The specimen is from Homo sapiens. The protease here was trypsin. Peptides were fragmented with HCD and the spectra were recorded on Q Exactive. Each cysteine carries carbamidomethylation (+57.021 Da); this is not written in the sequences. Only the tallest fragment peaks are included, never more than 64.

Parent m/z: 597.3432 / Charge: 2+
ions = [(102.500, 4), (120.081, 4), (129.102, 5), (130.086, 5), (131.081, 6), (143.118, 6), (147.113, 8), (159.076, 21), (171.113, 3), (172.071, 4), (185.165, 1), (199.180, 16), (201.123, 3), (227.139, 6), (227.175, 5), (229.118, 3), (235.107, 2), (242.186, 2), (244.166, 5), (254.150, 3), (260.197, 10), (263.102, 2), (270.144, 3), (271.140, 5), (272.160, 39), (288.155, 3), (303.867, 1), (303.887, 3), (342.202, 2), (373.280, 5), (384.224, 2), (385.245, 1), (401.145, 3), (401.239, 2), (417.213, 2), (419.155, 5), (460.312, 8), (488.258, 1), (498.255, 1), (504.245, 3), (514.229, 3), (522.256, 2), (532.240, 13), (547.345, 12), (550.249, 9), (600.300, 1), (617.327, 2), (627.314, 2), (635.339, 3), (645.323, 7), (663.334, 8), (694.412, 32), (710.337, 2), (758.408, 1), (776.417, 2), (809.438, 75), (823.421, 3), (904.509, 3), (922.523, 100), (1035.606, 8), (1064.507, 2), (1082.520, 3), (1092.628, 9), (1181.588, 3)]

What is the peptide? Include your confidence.
* TGILDFSSLLK | confident, 99%

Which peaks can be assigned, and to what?
147.113	y1
260.197	y2
373.280	y3
460.312	y4
547.345	y5
694.412	y6
809.438	y7
922.523	y8
1035.606	y9
1092.628	y10
159.076	b2
272.160	b3
385.245	b4
129.102	y1-H2O
130.086	y1-NH3
242.186	y2-H2O
904.509	y8-H2O
254.150	b3-H2O
131.081	a2
244.166	a3
143.118	int(GI-CO)
171.113	int(GI)
199.180	int(IL-CO)
201.123	int(SL)
227.175	int(IL)
229.118	int(LD)
235.107	int(FS)
263.102	int(DF)
270.144	int(SSL-H2O)
288.155	int(SSL)
342.202	int(ILD)
401.239	int(SSLL)
120.081	Imm-F

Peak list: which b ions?
b2, b3 and b4.

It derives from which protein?
Myosin-binding protein C, cardiac-type (MYBPC3, Q14896), residues 290 to 300.

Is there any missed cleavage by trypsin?
There are none.

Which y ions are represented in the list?
y1, y2, y3, y4, y5, y6, y7, y8, y9 and y10.